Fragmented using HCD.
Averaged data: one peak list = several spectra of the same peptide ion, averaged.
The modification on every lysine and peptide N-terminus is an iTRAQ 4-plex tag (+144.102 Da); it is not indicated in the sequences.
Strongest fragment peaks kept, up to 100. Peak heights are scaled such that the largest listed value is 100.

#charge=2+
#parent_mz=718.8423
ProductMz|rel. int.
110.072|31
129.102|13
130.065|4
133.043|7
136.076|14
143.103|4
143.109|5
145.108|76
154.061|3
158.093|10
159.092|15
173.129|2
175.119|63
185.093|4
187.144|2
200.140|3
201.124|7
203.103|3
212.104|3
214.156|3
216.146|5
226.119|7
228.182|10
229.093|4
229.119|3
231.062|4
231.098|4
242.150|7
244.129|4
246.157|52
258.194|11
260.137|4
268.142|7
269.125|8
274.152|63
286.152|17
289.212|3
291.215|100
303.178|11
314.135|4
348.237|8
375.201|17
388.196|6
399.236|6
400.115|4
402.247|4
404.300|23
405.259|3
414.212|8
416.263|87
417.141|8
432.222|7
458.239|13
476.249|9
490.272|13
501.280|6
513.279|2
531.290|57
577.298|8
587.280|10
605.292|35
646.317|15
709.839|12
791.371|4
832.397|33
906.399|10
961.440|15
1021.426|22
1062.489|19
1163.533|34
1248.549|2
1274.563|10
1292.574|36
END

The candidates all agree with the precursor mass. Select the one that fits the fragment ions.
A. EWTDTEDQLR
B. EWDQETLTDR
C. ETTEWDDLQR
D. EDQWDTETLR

C. Matched fragment ions of the b and y series: 7 for A, 4 for B, 16 for C and 3 for D.

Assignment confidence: 99%
Identified fragments:
416.263,y3
145.108,intact tag
274.152,b1
175.119,y1
531.290,y4
246.157,a1
605.292,b4
1163.533,y9
832.397,y6
1021.426,b7
1062.489,y8
375.201,b2
286.152,y2-NH3
159.092,imm. W
961.440,y7
646.317,y5
458.239,b3-H2O
709.839,precursor-H2O++
303.178,y2
587.280,b4-H2O
906.399,b6
158.093,y1-NH3
476.249,b3
577.298,a4
417.141,int WDD
242.150,int LQ
201.124,int DL-CO
399.236,y3-NH3
791.371,b5
185.093,int TT-H2O
231.062,int DD
231.098,int TE
229.119,int DL
203.103,int TT
214.156,int LQ-CO
513.279,y4-H2O